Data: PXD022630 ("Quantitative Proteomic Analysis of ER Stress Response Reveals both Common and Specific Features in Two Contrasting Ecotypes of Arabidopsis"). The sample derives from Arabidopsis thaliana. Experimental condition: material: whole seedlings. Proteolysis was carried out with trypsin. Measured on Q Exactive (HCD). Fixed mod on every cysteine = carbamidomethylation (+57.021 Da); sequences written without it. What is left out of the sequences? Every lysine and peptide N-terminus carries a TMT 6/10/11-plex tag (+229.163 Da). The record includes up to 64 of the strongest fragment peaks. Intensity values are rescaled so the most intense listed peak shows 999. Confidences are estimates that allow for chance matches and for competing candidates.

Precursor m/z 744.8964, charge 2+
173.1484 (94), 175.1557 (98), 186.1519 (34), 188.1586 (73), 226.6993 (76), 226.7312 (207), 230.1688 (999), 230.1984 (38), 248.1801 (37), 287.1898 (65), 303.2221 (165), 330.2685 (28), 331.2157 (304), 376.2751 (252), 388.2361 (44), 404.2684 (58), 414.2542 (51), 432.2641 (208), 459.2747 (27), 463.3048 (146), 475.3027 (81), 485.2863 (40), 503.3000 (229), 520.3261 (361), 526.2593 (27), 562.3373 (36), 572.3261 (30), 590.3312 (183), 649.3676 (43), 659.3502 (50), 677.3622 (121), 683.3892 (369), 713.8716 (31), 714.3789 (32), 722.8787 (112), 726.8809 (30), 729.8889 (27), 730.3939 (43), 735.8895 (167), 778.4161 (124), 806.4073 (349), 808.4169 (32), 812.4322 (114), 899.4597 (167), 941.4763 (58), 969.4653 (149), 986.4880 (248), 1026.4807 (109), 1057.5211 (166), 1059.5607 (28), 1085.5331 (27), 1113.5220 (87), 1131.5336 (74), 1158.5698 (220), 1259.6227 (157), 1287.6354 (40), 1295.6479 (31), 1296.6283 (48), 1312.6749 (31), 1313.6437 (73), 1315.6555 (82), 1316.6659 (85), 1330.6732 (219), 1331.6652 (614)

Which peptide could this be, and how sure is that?
TTASSEYGSK - 99%

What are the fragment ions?
230.1688	cleaved tag
303.2221	a1
331.2157	b1
376.2751	y1
404.2684	a2
414.2542	b2-H2O
432.2641	b2
463.3048	y2
475.3027	a3
485.2863	b3-H2O
503.3000	b3
520.3261	y3
562.3373	a4
572.3261	b4-H2O
590.3312	b4
649.3676	a5
659.3502	b5-H2O
677.3622	b5
683.3892	y4
735.8895	parent-H2O 2+
778.4161	a6
806.4073	b6
812.4322	y5
899.4597	y6
941.4763	a7
969.4653	b7
986.4880	y7
1026.4807	b8
1057.5211	y8
1085.5331	a9
1113.5220	b9
1158.5698	y9

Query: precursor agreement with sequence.
The theoretical value, m/z 744.9009, yields a relative error of -6.1 ppm.

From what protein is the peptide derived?
Uncharacterized protein (AXX17_At3g56830, A0A178VJL9), residues 160 to 169 (other genes whose proteins hold it: 7).